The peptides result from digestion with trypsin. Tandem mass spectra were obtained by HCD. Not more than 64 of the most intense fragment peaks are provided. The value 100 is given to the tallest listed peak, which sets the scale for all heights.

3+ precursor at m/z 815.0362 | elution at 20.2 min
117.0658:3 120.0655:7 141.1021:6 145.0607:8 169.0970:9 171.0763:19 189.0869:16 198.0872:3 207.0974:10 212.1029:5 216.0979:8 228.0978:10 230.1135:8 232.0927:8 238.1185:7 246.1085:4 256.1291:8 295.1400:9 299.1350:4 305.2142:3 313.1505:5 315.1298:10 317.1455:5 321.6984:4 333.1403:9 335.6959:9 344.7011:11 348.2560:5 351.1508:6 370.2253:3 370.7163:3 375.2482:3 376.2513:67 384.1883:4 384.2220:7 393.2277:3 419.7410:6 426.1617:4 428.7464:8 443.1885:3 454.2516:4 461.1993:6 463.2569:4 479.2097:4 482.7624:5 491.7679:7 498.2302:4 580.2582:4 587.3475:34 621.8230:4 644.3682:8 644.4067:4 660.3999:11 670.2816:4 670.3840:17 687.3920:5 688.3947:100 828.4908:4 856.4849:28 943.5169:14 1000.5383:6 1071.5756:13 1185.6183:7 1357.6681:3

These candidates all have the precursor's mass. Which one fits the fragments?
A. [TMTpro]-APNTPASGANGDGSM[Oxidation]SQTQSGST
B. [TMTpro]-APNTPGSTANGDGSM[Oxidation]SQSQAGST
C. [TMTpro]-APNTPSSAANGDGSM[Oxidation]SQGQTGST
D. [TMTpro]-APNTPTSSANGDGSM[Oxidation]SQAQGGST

Answer: A
Matched ions (b and y): 14 for A, 5 for B, 5 for C and 5 for D.

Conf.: firm
Marked peaks:
y1+	120.07
y2+	207.10
y4+	351.15
y5+	479.21
y6+	580.26
b1+	376.25
b3+	587.35
b4+	688.39
b6+	856.48
b7+	943.52
b8+	1000.54
b9+	1071.58
b10+	1185.62
b12+	1357.67
y2-H2O+	189.09
y3-H2O+	246.11
y4-H2O+	333.14
y5-H2O+	461.20
b4-H2O+	670.38
a1+	348.26
a4+	660.40
a6+	828.49
int SG-CO	117.07
int PA-CO	141.10
int SG	145.06
int PA	169.10
int NT-H2O	198.09
int PN	212.10
int NT	216.10
int QT	230.11
int SGS	232.09
int PAS-H2O	238.12
int PAS	256.13
int PNT-H2O	295.14
int SQT-H2O	299.14
int PNT	313.15
int SQT	317.15
int NTPA	384.19
int PASGAN	498.23
tag ion	305.21